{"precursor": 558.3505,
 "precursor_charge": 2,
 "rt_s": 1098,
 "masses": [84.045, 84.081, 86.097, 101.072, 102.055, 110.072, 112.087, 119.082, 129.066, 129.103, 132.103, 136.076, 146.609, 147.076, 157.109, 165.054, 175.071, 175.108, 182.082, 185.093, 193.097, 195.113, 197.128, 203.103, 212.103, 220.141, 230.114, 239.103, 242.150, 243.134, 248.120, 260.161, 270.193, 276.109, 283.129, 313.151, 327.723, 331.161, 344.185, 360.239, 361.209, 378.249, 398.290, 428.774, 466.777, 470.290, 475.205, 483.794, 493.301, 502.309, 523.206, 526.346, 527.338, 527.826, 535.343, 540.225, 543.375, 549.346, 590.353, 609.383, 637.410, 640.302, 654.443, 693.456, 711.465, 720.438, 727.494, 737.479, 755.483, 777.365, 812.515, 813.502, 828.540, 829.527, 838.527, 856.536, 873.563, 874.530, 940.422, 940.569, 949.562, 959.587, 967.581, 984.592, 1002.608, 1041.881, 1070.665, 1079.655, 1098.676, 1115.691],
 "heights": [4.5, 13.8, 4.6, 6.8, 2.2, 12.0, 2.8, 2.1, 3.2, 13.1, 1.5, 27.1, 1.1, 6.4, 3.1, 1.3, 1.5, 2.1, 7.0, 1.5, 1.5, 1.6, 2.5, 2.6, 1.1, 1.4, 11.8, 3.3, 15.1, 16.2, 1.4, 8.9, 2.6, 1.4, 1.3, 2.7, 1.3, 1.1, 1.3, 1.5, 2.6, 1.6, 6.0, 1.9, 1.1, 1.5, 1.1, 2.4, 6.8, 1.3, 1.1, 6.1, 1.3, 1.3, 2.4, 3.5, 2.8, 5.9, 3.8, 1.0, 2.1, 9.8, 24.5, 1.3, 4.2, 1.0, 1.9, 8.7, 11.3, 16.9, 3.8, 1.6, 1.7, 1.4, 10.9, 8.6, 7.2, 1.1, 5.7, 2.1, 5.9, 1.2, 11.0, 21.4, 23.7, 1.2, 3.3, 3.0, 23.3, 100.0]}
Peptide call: RLKQKTTQL, probability 0.99
Chemical formula: C48H90N16O14; Calculated mass: 1114.6822 Da; Matched intensity: 55%; Bonds covered: 8 of 8; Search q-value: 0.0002; Source protein: WD repeat-containing protein 44 (WDR44, Q5JSH3); Protein positions: 420-428; Taxon: Homo sapiens; Precursor neutral mass: 1114.686 Da; Residues the ladder does not order: none
Peak assignments:
  132.103 y1
  260.161 y2
  361.209 y3
  590.353 y5
  959.587 y8
  270.193 b2
  398.290 b3
  526.346 b4
  654.443 b5
  327.723 b5++
  755.483 b6
  378.249 b6++
  856.536 b7
  428.774 b7++
  984.592 b8
  242.150 y2-H2O
  243.134 y2-NH3
  344.185 y3-NH3
  637.410 b5-NH3
  737.479 b6-H2O
  838.527 b7-H2O
  967.581 b8-NH3
  483.794 b8-H2O++
  727.494 a6
  828.540 a7
  549.346 parent-H2O++
  1115.691 parent
  313.151 TTQ-H2O internal
  331.161 TTQ internal
  84.045 Imm-Q-NH3
  84.081 Imm-K-NH3
  86.097 Imm-L/I
  101.072 Imm-Q
  112.087 Imm-R-NH3

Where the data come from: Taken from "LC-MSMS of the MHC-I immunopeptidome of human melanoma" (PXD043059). Sample species: Homo sapiens. Sample details: extract: MHC class I immunoprecipitated peptides. These peptides were analyzed without prior protease digestion. Instrument | orbitrap.